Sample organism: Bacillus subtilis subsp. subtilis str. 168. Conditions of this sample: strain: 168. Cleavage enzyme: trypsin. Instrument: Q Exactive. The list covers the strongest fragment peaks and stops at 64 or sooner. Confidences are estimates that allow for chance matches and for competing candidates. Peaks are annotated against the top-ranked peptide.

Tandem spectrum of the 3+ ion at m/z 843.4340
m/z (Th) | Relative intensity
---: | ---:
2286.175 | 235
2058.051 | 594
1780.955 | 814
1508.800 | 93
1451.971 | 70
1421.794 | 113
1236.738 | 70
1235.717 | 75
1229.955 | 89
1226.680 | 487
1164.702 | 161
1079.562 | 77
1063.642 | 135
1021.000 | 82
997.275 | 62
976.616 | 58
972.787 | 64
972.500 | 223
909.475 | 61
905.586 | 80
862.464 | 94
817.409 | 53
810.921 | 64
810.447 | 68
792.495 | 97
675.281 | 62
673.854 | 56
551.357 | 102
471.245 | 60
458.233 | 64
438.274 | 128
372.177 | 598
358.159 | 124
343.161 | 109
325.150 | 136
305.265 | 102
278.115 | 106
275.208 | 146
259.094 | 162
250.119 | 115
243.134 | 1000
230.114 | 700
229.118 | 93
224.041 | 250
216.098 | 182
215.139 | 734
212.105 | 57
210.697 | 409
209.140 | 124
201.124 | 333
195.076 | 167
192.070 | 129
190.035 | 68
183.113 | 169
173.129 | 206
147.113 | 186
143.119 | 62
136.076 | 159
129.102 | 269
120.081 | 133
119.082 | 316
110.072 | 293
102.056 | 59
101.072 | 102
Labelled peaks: {"y1 +K": 147.113, "y2 +K": 275.208, "y3 +Y": 438.274, "y4 +L": 551.357, "y6 +QL": 792.495, "y7 +L": 905.586, "y8 +A": 976.616, "y9 +S": 1063.642, "y10 +T": 1164.702, "y11 +A": 1235.717, "y13 +GE": 1421.794, "y16(2+) +SQS": 862.464, "y17 +G": 1780.955, "y18(2+) +Y": 972.500, "y19 +N": 2058.051, "y21 +EV": 2286.175, "b2 +IE": 243.134, "b3 +E": 372.177, "b4 +V": 471.245, "y1-18": 129.102, "y15-17(2+)": 810.447, "y19-17(2+)": 1021.000, "a2": 215.139, "internal EV-28": 201.124, "internal SQ": 216.098, "internal EV": 229.118, "internal NY-28": 250.119, "internal EE": 259.094, "internal NY": 278.115, "internal EVN-18": 325.150, "internal EVN": 343.161, "internal EEV": 358.159, "Imm-Q": 101.072, "Imm-E": 102.056, "Imm-Y": 136.076}
Call: IEEVNYGSQSGEATSALQLLYKK (confident, 99%)
Modifications: none; Molecular formula: C111H178N28O39; Theoretical neutral mass: 2527.2806 Da; Protein's organism: Bacillus subtilis; Measured neutral mass: 2527.280 Da